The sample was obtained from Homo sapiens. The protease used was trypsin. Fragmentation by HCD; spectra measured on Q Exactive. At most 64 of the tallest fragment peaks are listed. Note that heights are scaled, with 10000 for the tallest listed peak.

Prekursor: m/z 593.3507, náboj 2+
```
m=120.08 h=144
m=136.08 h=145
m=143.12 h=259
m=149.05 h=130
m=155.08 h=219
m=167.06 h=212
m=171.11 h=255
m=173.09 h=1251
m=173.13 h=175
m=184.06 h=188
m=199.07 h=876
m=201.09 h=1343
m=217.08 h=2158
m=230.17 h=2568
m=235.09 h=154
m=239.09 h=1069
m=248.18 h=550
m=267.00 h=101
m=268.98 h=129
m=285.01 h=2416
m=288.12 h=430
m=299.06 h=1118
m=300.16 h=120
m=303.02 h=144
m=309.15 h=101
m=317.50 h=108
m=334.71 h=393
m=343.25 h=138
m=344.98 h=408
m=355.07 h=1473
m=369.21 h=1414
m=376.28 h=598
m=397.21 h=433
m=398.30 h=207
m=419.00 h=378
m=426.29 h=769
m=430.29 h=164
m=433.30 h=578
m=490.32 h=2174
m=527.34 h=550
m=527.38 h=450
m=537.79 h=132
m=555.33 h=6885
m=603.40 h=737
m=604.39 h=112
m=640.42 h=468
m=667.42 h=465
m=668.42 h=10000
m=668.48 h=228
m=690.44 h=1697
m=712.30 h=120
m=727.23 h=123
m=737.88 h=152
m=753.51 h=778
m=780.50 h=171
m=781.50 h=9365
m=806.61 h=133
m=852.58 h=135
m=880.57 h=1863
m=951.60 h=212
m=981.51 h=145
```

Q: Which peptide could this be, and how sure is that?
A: [TMT6plex]-PVELLVAES
Confidence in the match: secure

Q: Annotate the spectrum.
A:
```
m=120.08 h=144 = none
m=136.08 h=145 = none
m=143.12 h=259 = internal-VA-CO
m=149.05 h=130 = none
m=155.08 h=219 = none
m=167.06 h=212 = none
m=171.11 h=255 = internal-VA
m=173.09 h=1251 = internal-AE-CO
m=173.13 h=175 = none
m=184.06 h=188 = none
m=199.07 h=876 = none
m=201.09 h=1343 = internal-AE
m=217.08 h=2158 = y2-H2O
m=230.17 h=2568 = intact tag
m=235.09 h=154 = y2
m=239.09 h=1069 = none
m=248.18 h=550 = none
m=267.00 h=101 = none
m=268.98 h=129 = none
m=285.01 h=2416 = none
m=288.12 h=430 = y3-H2O
m=299.06 h=1118 = none
m=300.16 h=120 = internal-VAE
m=303.02 h=144 = none
m=309.15 h=101 = none
m=317.50 h=108 = none
m=334.71 h=393 = none
m=343.25 h=138 = none
m=344.98 h=408 = none
m=355.07 h=1473 = none
m=369.21 h=1414 = none
m=376.28 h=598 = none
m=397.21 h=433 = none
m=398.30 h=207 = a2
m=419.00 h=378 = none
m=426.29 h=769 = b2
m=430.29 h=164 = none
m=433.30 h=578 = none
m=490.32 h=2174 = none
m=527.34 h=550 = a3
m=527.38 h=450 = none
m=537.79 h=132 = none
m=555.33 h=6885 = b3
m=603.40 h=737 = none
m=604.39 h=112 = none
m=640.42 h=468 = a4
m=667.42 h=465 = none
m=668.42 h=10000 = b4
m=668.48 h=228 = none
m=690.44 h=1697 = none
m=712.30 h=120 = none
m=727.23 h=123 = none
m=737.88 h=152 = none
m=753.51 h=778 = a5
m=780.50 h=171 = none
m=781.50 h=9365 = b5
m=806.61 h=133 = none
m=852.58 h=135 = a6
m=880.57 h=1863 = b6
m=951.60 h=212 = b7
m=981.51 h=145 = none
```